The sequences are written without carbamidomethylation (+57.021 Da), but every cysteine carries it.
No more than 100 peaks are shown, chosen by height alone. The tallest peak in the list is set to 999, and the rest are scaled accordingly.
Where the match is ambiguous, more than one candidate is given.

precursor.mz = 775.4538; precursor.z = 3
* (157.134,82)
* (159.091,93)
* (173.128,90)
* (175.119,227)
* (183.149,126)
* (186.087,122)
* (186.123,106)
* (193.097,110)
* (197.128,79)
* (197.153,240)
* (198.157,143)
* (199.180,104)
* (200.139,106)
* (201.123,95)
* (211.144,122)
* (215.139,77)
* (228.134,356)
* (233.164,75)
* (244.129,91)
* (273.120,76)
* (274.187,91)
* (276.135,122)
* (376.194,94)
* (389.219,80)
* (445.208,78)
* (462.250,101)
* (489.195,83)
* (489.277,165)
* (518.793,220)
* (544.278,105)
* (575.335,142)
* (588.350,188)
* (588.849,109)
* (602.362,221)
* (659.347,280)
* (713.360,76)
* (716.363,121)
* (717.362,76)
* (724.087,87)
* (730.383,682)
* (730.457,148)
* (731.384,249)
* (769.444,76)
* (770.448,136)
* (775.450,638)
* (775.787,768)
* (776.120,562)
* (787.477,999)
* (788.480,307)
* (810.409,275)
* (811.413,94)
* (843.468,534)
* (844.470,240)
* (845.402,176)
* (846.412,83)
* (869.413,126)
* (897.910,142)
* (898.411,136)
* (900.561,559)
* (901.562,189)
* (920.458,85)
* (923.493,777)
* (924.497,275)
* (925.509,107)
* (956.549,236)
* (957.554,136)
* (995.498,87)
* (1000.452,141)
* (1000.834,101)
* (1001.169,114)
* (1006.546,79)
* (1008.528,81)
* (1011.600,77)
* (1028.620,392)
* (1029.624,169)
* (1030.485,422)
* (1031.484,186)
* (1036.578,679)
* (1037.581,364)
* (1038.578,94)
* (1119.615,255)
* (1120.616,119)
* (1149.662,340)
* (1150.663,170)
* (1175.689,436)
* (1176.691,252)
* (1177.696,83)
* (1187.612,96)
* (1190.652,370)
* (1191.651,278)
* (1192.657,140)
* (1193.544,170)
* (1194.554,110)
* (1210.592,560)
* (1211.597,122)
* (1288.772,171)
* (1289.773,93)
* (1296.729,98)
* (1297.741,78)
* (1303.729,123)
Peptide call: GVNGPKADAIIIFQLGKILNSR 99%
Formula: C105H178N30O29
Precursor error: +0.8 ppm
Explained intensity: 56%
Cleavages seen: 12 of 21
Protein match: E3 SUMO-protein ligase RanBP2 (Nup358, A0A0B4K7J2)
Location: 633-654
Fragment matches: 787.477 -> y7, 923.493 -> b10, 775.787 -> parent(3+) M+1, 1036.578 -> b11, 775.450 -> parent(3+), 776.120 -> parent(3+) M+2, 900.561 -> y8, 1175.689 -> y10, 1028.620 -> y9, 1037.581 -> b11 M+1, 228.134 -> internal LN, 1149.662 -> b12, 788.480 -> y7 M+1, 810.409 -> b9, 924.497 -> b10 M+1, 1176.691 -> y10 M+1, 175.119 -> y1, 602.362 -> y5, 518.793 -> b11(2+), 901.562 -> y8 M+1, 588.350 -> y10(2+), 1288.772 -> y11, 1150.663 -> b12 M+1, 1029.624 -> y9 M+1, 489.277 -> y4, 730.457 -> y6, 575.335 -> b12(2+), 770.448 -> y7-17, 276.135 -> internal FQ, 588.849 -> y10(2+) M+1, 186.123 -> internal GK, 200.139 -> internal KA, 462.250 -> b10(2+), 1296.729 -> b13, 811.413 -> b9 M+1, 376.194 -> y3, 1038.578 -> b11 M+2, 1289.773 -> y11 M+1, 1177.696 -> y10 M+2, 389.219 -> internal IFQ, 1297.741 -> b13 M+1, 1011.600 -> y9-17, 769.444 -> b15(2+)
Further peaks fit a co-eluting peptide: VPAFETAEGQYLSESNAIAYLLANEQLR/4 at m/z 775.14, with 197.128 -> b2, 544.278 -> b5, 659.347 -> y5, 716.363 -> b7, 730.383 -> y6, 843.468 -> y7, 845.402 -> b8, 956.549 -> y8, 1030.485 -> b10, 1119.615 -> y9, 1190.652 -> y10, 1193.544 -> b11, 1303.729 -> y11

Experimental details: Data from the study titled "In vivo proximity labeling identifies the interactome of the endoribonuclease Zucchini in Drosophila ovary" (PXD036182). The biological source of the sample is Drosophila melanogaster. Conditions of this sample: material: ovary; genotype: transgenic Zucchini-TurboID; treatment: bait: Zucchini-TurboID; extract: streptavidin-enriched biotinylated peptides. Protein digestion was performed with trypsin. Fragment spectra were generated by HCD and measured on Orbitrap Eclipse.